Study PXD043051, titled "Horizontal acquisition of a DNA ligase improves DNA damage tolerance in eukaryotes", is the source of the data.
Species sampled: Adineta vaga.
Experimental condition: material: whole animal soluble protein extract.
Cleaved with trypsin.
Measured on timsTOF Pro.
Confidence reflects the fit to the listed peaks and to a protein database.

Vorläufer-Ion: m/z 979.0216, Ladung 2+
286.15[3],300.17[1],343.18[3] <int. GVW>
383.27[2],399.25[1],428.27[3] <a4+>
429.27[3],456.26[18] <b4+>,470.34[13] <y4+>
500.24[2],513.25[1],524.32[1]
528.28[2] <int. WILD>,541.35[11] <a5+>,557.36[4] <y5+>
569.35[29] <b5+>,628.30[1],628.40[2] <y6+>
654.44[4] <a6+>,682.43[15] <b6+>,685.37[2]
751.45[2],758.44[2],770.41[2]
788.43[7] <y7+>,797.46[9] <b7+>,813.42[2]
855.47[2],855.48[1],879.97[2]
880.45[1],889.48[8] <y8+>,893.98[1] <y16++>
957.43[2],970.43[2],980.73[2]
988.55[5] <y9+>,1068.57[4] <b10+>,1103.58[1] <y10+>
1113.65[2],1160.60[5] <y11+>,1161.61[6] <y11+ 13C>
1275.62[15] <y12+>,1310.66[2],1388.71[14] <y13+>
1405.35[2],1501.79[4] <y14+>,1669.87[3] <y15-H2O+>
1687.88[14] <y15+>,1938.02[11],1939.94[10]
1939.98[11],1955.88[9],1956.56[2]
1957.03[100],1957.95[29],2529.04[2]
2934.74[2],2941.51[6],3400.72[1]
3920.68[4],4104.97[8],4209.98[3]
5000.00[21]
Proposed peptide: LGVWILDGDVTC[Carbamidomethyl]ASPLLK
ID confidence: 0.90
Elemental formula: C89H145N21O26S
Theoretical neutral mass: 1956.0390 Da
Bond coverage: 13 of 17
Neutral mass: 1956.029 Da
Residues the ladder does not order: L1-G2, P15-K18